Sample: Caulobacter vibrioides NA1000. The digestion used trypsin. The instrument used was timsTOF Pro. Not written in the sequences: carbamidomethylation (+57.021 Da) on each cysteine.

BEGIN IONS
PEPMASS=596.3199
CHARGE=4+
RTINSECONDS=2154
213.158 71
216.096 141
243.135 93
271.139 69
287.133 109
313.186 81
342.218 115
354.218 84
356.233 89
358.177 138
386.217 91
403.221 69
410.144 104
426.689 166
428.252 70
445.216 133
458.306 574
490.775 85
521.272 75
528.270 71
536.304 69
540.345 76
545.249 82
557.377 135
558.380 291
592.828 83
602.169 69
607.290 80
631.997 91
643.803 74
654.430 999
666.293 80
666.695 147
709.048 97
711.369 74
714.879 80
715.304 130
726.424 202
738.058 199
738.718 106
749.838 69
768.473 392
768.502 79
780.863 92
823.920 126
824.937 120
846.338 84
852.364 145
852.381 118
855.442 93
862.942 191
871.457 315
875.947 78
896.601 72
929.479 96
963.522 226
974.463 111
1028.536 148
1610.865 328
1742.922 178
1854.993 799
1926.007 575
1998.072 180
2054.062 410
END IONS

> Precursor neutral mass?
2381.250 Da, obtained as 4 × (m/z − 1.00728).

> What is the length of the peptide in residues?
23 residues long.

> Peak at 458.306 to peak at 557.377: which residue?
The gap equals 99.071 and corresponds to valine (V), which has a residue mass of 99.068.

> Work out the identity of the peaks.
216.096 int SAG | 271.139 int AGAA | 287.133 int SAGA | 313.186 int GAAL | 342.218 y3-17 | 458.306 y4 | 528.270 b7 | 540.345 y5-17 | 557.377 y5 | 654.430 y6 | 709.048 y20(3+) | 738.058 y21(3+) | 768.473 y7 | 862.942 y15-17(2+) | 871.457 b10 | 963.522 y17(2+) | 1610.865 y14 | 1854.993 y16 | 1926.007 y17 | 2054.062 y19

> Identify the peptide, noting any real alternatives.
GISAGAALMVDRDNDKNPVVALR
Reliability: 99%

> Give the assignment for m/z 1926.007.
What appears at m/z 1926.007 is y17, namely the last 17 residues (ALMVDRDNDKNPVVALR), charge 1+.

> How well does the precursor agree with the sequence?
Error in ppm: +0.8 (calculated m/z 596.3194).